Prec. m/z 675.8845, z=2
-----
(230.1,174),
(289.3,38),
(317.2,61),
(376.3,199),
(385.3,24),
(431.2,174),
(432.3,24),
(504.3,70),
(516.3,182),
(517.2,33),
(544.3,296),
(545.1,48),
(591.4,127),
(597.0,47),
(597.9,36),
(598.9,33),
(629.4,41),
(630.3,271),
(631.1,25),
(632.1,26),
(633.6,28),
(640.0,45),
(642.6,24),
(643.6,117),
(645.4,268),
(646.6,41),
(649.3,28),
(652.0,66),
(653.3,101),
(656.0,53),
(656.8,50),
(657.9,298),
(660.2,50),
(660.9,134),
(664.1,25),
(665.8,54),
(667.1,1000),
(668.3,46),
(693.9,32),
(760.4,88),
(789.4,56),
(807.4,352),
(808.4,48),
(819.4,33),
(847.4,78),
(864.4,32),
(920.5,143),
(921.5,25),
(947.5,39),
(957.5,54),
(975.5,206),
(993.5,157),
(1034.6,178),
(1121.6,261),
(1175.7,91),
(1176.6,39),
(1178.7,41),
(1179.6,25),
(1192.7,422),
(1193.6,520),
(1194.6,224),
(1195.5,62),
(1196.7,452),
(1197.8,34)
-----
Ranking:
1) [TMT6plex]-SNLESSQK[TMT6plex]	firm
Modifications: a TMT 6/10/11-plex tag on the N-terminus and a TMT 6/10/11-plex tag on K8
Formula: C51[13C]8H101N13[15N]2O20
Precursor mass error: -0.9 ppm
Cleavages seen: 6 of 7
Protein: Serine-protein kinase ATM (ATM, Q13315)
Observed mass: 1349.754 Da
Interpreted peaks: 376.3 -> y1 +K[TMT6plex] | 504.3 -> y2 +Q | 591.4 -> y3 +S | 807.4 -> y5 +ES | 920.5 -> y6 +L | 1034.6 -> y7 +N | 317.2 -> b1 +[TMT6plex]-S | 431.2 -> b2 +N | 544.3 -> b3 +L | 760.4 -> b5 +ES | 847.4 -> b6 +S | 975.5 -> b7 +Q | 789.4 -> y5-H2O | 957.5 -> b7-H2O | 289.3 -> a1 | 516.3 -> a3 | 645.4 -> a4 | 819.4 -> a6 | 947.5 -> a7 | 667.1 -> prec-H2O(2+) | 432.3 -> b2+i | 545.1 -> b3+i | 808.4 -> y5+i | 921.5 -> y6+i

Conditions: The sample material stems from Homo sapiens. Recorded for this sample: fraction: 17. The sample was digested using trypsin. The peptide ions were fragmented by CID; the mass spectrometer was Orbitrap Fusion Lumos. Fragment tolerance: 0.5 m/z.